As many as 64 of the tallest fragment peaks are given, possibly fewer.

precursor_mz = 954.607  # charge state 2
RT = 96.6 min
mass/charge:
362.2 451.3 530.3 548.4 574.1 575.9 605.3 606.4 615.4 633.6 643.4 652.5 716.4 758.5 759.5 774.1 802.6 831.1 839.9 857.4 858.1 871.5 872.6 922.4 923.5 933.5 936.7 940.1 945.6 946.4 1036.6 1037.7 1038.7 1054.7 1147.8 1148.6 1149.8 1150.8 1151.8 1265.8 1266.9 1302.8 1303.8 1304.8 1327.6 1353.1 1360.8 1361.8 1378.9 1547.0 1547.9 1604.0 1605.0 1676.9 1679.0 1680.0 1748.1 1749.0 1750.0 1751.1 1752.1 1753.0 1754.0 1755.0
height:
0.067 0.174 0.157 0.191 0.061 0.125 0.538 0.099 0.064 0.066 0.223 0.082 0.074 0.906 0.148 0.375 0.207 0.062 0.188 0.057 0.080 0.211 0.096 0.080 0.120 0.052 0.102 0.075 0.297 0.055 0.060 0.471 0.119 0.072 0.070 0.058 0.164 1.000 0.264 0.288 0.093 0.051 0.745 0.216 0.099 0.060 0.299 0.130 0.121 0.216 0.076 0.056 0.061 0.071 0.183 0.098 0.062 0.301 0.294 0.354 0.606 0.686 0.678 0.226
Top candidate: [+304.2071]-GPALDIK[+304.2071]GPK[+304.2071] - 0.99
Mods: a TMTpro tag on the N-terminus, a TMTpro tag on K7 and a TMTpro tag on K10 | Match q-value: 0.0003 | Organism: Homo sapiens | Observed mass: 1907.199 Da
Ion assignments:
362.2  b1
451.3  y1
530.3  b3
548.4  y2
575.9  y5++
605.3  y3
606.4  y3 M+1
615.4  a4
633.6  y6++
643.4  b4
652.5  b7++
758.5  b5
759.5  b5 M+1
774.1  y9++
871.5  b6
872.6  b6 M+1
945.6  precursor-H2O++
1037.7  y4
1038.7  y4 M+1
1150.8  y5
1151.8  y5 M+1
1265.8  y6
1266.9  y6 M+1
1303.8  b7
1304.8  b7 M+1
1360.8  b8
1378.9  y7
1547.0  y9
1547.9  y9 M+1

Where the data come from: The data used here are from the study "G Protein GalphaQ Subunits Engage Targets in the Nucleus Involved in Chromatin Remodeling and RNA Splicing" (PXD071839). Organism(s): Homo sapiens. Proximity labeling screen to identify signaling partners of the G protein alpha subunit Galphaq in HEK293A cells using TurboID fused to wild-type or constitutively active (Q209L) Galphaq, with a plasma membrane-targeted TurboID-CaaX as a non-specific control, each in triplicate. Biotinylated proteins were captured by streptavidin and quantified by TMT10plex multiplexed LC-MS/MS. Sample details: strain: HEK293A; material: cells; extract: streptavidin pulldown of biotinylated proteins; multiplexed conditions: Galphaq(Q209L)-TurboID, Galphaq(wild type)-TurboID, TurboID-CaaX control. Cleavage enzyme: trypsin. Recorded with CID fragmentation (instrument: Orbitrap Fusion). MS2 resolution: low (0.5 m/z tolerance).